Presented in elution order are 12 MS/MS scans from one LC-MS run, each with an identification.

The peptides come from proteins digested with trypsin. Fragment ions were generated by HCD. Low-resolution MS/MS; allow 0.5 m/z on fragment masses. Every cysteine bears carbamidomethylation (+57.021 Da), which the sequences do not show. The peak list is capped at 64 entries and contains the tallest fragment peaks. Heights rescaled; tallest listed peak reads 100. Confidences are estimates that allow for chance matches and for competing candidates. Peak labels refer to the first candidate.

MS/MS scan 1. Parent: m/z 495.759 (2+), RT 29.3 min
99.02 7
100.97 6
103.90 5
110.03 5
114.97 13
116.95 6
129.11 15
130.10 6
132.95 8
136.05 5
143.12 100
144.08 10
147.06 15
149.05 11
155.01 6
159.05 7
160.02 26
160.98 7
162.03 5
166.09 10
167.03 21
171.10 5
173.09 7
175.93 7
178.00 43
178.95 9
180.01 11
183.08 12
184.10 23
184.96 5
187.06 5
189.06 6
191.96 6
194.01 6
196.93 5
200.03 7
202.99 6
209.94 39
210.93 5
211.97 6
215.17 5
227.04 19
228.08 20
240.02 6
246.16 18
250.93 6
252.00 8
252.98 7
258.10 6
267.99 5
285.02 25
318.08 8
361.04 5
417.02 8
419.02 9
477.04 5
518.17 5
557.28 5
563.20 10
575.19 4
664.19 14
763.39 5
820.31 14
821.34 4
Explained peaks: b2-H2O = 209.94, b2 = 228.08, y2 = 246.16, y1 = 147.06, y1-H2O = 129.11, y5 = 563.20, a2 = 200.03, y3 = 361.04, y7 = 763.39
Best hit: NLLSSDDVK
Certainty: good

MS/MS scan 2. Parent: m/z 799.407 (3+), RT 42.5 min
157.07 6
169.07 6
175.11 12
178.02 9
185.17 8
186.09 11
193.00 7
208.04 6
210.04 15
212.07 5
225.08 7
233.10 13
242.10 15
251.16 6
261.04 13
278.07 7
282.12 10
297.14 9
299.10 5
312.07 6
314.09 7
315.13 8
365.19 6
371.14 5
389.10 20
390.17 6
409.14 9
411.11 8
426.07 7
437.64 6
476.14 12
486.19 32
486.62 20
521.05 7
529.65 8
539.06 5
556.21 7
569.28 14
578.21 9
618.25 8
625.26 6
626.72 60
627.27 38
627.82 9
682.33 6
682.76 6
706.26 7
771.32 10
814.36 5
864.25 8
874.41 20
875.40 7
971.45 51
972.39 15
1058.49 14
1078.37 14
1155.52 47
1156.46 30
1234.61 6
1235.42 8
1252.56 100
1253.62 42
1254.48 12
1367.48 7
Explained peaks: y12 = 1252.56, y12++ = 626.72, y9 = 971.45, y11 = 1155.52, y12 13C = 1253.62, y9++ = 486.19, y11 13C = 1156.46, y8 = 874.41, y7++ = 389.10, y9 13C = 972.39, b2 = 242.10, y10 = 1058.49, y20++ = 1078.37, y5 = 569.28, y1 = 175.11, b3-NH3 = 282.12, y11++ = 578.21, b4-H2O = 409.14, y10++ = 529.65, y16++ = 864.25, b2-NH3 = 225.08, b5 = 556.21, y8 13C = 875.40, y6 = 706.26, y12-H2O = 1234.61, y2 = 312.07, y8++ = 437.64, b3 = 299.10
Best hit: IQGQELSPYQPPSPPAHSGLHR
Certainty: firm

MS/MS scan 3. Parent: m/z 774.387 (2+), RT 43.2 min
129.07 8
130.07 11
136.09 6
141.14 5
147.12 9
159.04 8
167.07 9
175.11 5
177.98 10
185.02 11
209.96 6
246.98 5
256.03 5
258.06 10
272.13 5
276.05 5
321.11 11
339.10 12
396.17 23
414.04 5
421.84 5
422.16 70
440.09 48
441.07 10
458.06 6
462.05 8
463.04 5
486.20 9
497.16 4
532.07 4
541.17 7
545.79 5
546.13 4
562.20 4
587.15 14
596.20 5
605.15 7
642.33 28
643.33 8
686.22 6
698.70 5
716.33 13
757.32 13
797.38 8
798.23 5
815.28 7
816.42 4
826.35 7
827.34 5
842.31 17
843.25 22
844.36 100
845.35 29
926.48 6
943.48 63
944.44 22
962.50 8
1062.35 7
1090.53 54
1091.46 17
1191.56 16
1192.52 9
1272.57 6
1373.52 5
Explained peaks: y7 = 844.36, y8 = 943.48, y9 = 1090.53, b5-H2O = 440.09, y7 13C = 845.35, y5 = 642.33, y8 13C = 944.44, y9 13C = 1091.46, y10 = 1191.56, b6-H2O = 587.15, y6 = 757.32, b4-H2O = 339.10, y1-NH3 = 130.07, y2-H2O = 258.06, y10 13C = 1192.52, y4 = 486.20, y1 = 147.12, y1-H2O = 129.07, y5 13C = 643.33, b6 = 605.15, y7-H2O = 826.35, b10 = 1062.35, b5 = 458.06, b12 = 1272.57, y8-NH3 = 926.48, b7-H2O = 686.22, b3 = 256.03, y2 = 276.05, y9++ = 545.79, y10++ = 596.20, a13 = 1373.52, a2 = 141.14
Best hit: [Gln->pyro-Glu]-QGSTTFVSDRPLEK
Certainty: firm

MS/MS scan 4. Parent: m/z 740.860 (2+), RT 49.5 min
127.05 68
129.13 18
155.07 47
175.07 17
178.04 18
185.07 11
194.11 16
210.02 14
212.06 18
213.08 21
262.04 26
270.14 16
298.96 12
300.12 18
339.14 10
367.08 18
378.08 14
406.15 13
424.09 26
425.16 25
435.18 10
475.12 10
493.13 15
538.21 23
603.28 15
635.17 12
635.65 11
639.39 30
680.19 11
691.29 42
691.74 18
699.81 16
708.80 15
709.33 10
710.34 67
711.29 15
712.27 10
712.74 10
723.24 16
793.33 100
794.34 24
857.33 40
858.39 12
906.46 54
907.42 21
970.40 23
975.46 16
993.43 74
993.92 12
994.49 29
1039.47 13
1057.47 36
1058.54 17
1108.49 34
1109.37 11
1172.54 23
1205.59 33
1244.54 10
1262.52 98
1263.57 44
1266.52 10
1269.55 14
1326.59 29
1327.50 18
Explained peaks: a2 = 127.05, y6 = 710.34, b2 = 155.07, y7 = 857.33, y9 = 1057.47, y5 = 639.39, y12 = 1326.59, b5 = 424.09, y2 = 262.04, y3 = 425.16, y8 = 970.40, y4 = 538.21, y10 = 1172.54, b3 = 212.06, y12 13C = 1327.50, y9 13C = 1058.54, y1 = 175.07, b3-H2O = 194.11, y6 13C = 711.29, b6-H2O = 493.13, y11 = 1269.55, b5-H2O = 406.15, y11++ = 635.17, y7 13C = 858.39
Best hit: GPGPDSLM[Oxidation]ATLYSR
Certainty: firm

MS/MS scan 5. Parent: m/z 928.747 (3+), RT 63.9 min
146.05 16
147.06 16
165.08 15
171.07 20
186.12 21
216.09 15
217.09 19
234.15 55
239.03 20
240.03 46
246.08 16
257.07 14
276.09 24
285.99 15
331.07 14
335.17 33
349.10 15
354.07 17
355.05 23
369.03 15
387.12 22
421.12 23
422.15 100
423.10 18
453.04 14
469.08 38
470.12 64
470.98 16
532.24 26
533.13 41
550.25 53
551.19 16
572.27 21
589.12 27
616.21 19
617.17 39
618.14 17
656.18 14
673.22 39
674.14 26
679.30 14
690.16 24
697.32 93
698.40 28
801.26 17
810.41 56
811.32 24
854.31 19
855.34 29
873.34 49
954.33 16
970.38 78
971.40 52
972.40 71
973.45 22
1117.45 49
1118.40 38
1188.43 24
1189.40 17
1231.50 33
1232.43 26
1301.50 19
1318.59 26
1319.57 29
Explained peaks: y4 = 422.15, y6 = 697.32, y8 = 970.38, b9-NH3 = 972.40, b4-NH3 = 470.12, y7 = 810.41, y2 = 234.15, y5 = 550.25, y8 13C = 971.40, b8-NH3 = 873.34, y9 = 1117.45, b2-NH3 = 240.03, b5-NH3 = 617.17, b6-H2O = 673.22, y9 13C = 1118.40, y3 = 335.17, y10 = 1231.50, b23++ or y23-H2O++ = 1319.57, y6 13C = 698.40, y5-H2O = 532.24, y10 13C = 1232.43, y11 = 1318.59, b11-NH3 = 1188.43, y7 13C = 811.32, b3-NH3 = 355.05, b9-NH3 13C = 973.45, b2-H2O = 239.03, b5-H2O = 616.21, y2-NH3 = 217.09, y4 13C = 423.10, b11-NH3 13C = 1189.40, b5-NH3 13C = 618.14, b7-H2O = 801.26, b3-H2O = 354.07, y5 13C = 551.19, y1 = 147.06, b4-NH3 13C = 470.98, y2-H2O = 216.09, b2 = 257.07, y6-H2O = 679.30
Best hit: QQDDFGKAVTDCTSNFCLFQSTSK
Certainty: firm

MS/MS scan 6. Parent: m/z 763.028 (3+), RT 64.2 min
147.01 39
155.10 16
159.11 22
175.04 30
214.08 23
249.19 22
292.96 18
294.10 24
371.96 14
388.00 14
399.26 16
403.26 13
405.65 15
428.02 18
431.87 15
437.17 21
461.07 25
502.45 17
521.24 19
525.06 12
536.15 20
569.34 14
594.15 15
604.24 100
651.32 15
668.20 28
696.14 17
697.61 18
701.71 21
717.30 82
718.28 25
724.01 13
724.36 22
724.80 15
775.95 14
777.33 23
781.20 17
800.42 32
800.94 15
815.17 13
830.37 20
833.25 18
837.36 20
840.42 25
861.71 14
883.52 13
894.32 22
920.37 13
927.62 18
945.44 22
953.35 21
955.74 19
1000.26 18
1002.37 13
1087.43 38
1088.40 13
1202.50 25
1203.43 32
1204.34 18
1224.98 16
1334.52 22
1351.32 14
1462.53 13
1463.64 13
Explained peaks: y5 = 604.24, y6 = 717.30, a2 = 147.01, y13++ = 800.42, y1 or b2 = 175.04, y11++ = 668.20, y6 13C = 718.28, y10-NH3 = 1202.50, b3-H2O = 214.08, y11 = 1334.52, b10 = 953.35, y7 = 830.37, y17++ or b19++ = 1000.26, y12 = 1462.53, y12 13C = 1463.64
Best hit: SSGGGENVHQDFQNLLSEVNR
Certainty: good

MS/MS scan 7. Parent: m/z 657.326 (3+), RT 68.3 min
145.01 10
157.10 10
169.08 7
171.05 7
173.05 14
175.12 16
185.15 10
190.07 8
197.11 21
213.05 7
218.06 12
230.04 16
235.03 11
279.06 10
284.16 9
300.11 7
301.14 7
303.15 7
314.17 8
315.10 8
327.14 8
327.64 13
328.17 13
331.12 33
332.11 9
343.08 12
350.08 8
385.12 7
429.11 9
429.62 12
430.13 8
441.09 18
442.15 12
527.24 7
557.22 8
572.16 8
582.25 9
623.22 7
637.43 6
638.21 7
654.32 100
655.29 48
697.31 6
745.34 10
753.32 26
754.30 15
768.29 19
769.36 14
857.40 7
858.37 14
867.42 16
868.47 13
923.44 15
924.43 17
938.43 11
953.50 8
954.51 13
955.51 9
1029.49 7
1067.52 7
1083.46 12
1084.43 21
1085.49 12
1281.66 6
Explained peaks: y1 = 175.12, b8 = 923.44, y3++ = 173.05, y3-NH3 = 328.17, y1-H2O = 157.10, y7 = 745.34, b2 = 279.06, y3-H2O = 327.14, b3 = 350.08, y5++ = 301.14, y11-H2O = 1029.49, b10 = 1067.52
Best hit: YDALEIFAGSGTSGQQLGR
Certainty: good

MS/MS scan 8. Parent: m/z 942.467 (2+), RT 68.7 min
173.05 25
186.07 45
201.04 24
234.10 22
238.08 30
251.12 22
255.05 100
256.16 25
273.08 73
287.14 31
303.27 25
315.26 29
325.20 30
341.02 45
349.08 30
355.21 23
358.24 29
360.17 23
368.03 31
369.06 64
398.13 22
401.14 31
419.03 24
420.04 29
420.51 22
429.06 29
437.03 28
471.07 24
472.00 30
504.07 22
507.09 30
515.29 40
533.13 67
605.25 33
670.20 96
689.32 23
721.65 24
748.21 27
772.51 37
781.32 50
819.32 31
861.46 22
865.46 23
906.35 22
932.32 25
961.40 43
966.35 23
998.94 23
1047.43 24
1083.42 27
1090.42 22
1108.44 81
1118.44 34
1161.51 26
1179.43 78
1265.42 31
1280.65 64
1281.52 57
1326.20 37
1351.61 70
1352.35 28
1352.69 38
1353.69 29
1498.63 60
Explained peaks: b3-H2O = 255.05, y6 = 670.20, y9 = 1108.44, y10 = 1179.43, b3 = 273.08, y12 = 1351.61, y5 or b5 = 533.13, y11 = 1280.65, b4-NH3 = 369.06, y13 = 1498.63, y11 13C = 1281.52, b2 = 186.07, y8 = 961.40, b5-H2O or y5-H2O = 515.29, b4-H2O = 368.03, y3 = 349.08, a4 = 358.24, y4 = 420.04, y10-H2O = 1161.51, b9-NH3 = 906.35, y9-H2O = 1090.42, y2 = 234.10
Best hit: ANSLFATAFYQHLADSK
Certainty: firm

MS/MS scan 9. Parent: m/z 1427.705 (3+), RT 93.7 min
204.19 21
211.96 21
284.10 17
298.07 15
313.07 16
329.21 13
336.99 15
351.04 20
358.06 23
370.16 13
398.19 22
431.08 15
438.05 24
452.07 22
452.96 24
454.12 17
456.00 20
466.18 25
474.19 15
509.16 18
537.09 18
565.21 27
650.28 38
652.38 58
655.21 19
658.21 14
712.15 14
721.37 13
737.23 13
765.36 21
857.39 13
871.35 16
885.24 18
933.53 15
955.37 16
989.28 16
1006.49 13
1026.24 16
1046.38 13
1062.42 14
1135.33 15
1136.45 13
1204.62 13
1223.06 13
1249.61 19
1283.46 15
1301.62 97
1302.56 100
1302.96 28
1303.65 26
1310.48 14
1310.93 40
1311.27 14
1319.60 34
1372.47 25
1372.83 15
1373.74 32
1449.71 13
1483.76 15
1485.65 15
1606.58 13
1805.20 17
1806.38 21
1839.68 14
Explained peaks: y12 = 1301.62, y6 = 652.38, y24++ = 1310.93, y5 = 565.21, y13 = 1372.47, b4 = 358.06, y4 = 452.07, b33-H2O++ = 1806.38, y7 = 765.36, y2 = 204.19, y3 = 351.04, b7-H2O = 655.21, y32++ = 1805.20, y14 = 1485.65, y26++ = 1449.71, y11 = 1204.62, y29++ = 1606.58
Best hit: AQGTLTTPNWPESDYPPGISCSWHIIAPPDQVISLTFGK
Certainty: good

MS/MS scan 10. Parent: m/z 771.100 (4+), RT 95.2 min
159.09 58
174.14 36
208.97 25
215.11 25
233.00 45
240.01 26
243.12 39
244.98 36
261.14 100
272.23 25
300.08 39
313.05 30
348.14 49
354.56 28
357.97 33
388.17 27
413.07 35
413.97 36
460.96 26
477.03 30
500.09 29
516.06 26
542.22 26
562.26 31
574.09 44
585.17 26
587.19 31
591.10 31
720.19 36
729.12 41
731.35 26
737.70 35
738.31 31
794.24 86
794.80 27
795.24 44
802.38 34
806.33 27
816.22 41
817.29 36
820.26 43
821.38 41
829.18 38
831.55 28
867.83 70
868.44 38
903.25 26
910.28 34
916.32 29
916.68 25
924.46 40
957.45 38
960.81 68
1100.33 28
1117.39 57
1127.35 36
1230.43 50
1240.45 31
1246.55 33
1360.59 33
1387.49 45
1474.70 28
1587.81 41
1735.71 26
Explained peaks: y2 = 261.14, y13++ = 794.24, y14++ = 867.83, y16++ or y25+++ = 960.81, y9 = 1117.39, y10 = 1230.43, y3 = 348.14, y7 = 820.26, y13 = 1587.81, y2-H2O = 243.12, y8 = 957.45, a2 = 174.14, b5-H2O = 413.07, b22++ or y21++ = 1246.55, b6 = 591.10, y9-NH3 = 1100.33, y12 = 1474.70, b9-NH3 = 903.25, y4 or b9++ = 460.96
Best hit: NSGDGCLESQLSVFLDEICHETELSNK
Certainty: firm

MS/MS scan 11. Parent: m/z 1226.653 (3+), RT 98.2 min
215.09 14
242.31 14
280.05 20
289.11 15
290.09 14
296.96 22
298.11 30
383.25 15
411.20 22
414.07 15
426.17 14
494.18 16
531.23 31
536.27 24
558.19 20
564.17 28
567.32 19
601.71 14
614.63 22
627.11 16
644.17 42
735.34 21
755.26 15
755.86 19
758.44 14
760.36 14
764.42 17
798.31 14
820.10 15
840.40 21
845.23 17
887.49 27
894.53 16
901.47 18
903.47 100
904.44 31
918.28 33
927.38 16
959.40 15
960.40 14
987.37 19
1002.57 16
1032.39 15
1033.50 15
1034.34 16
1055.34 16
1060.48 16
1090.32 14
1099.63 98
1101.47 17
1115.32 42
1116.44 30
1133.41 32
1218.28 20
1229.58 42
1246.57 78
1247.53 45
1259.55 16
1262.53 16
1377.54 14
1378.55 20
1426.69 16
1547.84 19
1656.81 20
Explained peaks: y8 = 903.47, y10 = 1099.63, b11 = 1246.57, b11 13C = 1247.53, b11-NH3 = 1229.58, b8 = 918.28, b10 = 1133.41, y8 13C = 904.44, y16++ = 887.49, y4 = 536.27, y6 = 735.34, b15 = 1656.81, b10++ = 567.32, y9 = 1002.57, y11 = 1262.53, b9 = 1032.39, b3 = 414.07
Best hit: HYISCSAVNTLPSIIFTINGINYPVPAQAYILK
Certainty: good

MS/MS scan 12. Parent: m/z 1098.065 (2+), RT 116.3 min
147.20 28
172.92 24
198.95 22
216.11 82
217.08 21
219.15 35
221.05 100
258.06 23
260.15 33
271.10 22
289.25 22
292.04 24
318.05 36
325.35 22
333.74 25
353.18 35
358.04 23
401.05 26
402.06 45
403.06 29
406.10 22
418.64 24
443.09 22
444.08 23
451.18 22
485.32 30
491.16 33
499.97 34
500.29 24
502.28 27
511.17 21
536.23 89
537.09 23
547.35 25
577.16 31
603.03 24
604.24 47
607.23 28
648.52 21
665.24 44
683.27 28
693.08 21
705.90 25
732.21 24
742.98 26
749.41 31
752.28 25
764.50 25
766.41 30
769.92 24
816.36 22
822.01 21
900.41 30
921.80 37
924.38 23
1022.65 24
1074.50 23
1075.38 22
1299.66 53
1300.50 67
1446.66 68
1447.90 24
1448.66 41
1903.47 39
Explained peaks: a2 = 221.05, y4 = 536.23, y12 = 1446.66, y11 = 1299.66, y5 = 665.24, b3-H2O = 318.05, y2 = 260.15, b6 = 749.41, y1 = 147.20, y6 = 764.50, b6-NH3 = 732.21, y4 13C = 537.09, y8 = 1074.50
Best hit: TFSQWVFGPAYFVEYLIK
Certainty: good